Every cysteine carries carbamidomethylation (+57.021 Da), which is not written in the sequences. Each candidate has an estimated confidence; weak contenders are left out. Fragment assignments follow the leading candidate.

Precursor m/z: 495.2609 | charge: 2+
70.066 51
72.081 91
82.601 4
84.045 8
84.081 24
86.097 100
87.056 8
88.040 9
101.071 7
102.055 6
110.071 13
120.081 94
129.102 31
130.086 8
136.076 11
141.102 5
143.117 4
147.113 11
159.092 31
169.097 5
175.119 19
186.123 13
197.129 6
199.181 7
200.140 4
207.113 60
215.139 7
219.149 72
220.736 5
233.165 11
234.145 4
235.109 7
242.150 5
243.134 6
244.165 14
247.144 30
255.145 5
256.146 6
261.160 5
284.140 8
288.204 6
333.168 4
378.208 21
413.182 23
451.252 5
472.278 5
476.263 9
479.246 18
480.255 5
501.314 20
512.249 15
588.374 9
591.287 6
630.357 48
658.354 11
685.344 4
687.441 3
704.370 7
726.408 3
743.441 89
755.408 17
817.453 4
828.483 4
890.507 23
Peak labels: y1 +K = 147.113, y2 +P = 244.165, y4 +EV = 472.278, y5 +W = 658.354, y6 +P = 755.408, y6 2+ = 378.208, b2 +SF = 235.109, y1-H2O = 129.102, y1-NH3 = 130.086, a2 = 207.113, int PWE = 413.182, int PWEV = 512.249, immonium P = 70.066, immonium V = 72.081, immonium E-H2O = 84.045, immonium K-NH3 = 84.081, immonium E = 102.055, immonium F = 120.081, immonium W = 159.092
Suggested sequence: SFPWEVPK - more likely than not

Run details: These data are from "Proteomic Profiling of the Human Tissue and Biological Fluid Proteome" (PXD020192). Biological source: Homo sapiens. Peptides were generated by digestion with trypsin. Spectra were recorded on Q Exactive HF using HCD fragmentation.